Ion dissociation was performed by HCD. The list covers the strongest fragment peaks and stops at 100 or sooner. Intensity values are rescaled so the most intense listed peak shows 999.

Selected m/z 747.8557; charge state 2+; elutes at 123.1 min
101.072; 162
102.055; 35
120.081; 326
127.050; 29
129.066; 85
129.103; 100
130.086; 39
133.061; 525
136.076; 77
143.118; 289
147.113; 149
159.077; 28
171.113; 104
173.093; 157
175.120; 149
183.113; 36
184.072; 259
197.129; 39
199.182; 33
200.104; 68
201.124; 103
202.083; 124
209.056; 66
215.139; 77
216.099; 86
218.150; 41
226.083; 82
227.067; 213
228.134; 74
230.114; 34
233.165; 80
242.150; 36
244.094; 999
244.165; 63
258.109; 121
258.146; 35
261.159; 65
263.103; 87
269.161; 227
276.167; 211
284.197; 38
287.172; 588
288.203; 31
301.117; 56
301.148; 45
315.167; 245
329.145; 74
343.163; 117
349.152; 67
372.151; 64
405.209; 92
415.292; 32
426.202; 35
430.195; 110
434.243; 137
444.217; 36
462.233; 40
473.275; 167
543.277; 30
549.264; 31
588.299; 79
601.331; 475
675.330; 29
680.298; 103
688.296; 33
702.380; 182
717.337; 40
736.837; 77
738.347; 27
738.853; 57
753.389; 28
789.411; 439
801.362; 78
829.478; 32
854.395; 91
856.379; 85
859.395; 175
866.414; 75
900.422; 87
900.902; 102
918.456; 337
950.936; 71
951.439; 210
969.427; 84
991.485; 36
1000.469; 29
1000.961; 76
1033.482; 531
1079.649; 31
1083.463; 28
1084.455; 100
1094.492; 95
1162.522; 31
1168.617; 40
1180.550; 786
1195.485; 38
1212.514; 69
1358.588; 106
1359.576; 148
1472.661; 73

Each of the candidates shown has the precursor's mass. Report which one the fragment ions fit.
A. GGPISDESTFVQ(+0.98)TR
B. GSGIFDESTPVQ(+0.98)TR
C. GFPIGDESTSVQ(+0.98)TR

The answer is B. Matching the b and y ions to the spectrum gives 3 for A, 12 for B and 3 for C.

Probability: 0.99
Peak assignments: E immonium at 102.06, F immonium at 120.08, b2-H2O at 127.05, y1 at 175.12, b3-H2O at 184.07, b3 at 202.08, int SGI at 258.15, y2 at 276.17, a4 at 287.17, b4 at 315.17, y3 at 405.21, a5 at 434.24, b5 at 462.23, y5 at 601.33, b7-H2O at 688.30, y6 at 702.38, p-H2O++ at 738.85, y7 at 789.41, y8 at 918.46, y9 at 1033.48, y10 at 1180.55